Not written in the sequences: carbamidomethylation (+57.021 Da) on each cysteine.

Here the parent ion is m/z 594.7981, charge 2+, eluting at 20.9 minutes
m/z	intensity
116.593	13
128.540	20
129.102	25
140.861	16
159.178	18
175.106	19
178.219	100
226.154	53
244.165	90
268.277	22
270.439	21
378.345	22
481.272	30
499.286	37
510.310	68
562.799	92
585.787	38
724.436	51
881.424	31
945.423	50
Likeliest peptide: TTDM(ox)PKPSAPK
Confidence: 0.90
Mods: oxidation on M4
Monoisotopic mass: 1187.5856 Da
Bond coverage: 3 of 10
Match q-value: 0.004
From protein: Testis-expressed protein 2 (TEX2, Q8IWB9)
Location: 12-22
Taxon: Homo sapiens
Order not shown by the fragments: T1-M4, P5-K6, P7-A9, P10-K11
Assignments:
129.102 y1-H2O
175.106 a2
226.154 y2-H2O
244.165 y2
481.272 y5-H2O
499.286 y5
562.799 p-CH4SO(2+)
585.787 p-H2O(2+)
724.436 y7
945.423 b9

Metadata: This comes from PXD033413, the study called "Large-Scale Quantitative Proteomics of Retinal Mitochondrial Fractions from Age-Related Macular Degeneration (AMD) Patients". Sample species: Homo sapiens. Experimental condition: material: retinal pigment epithelium, organelle-enriched fraction; clinical group: early AMD (Minnesota Grading System stage 2). Proteins were cut into peptides with trypsin. Instrument used: Orbitrap Fusion Lumos.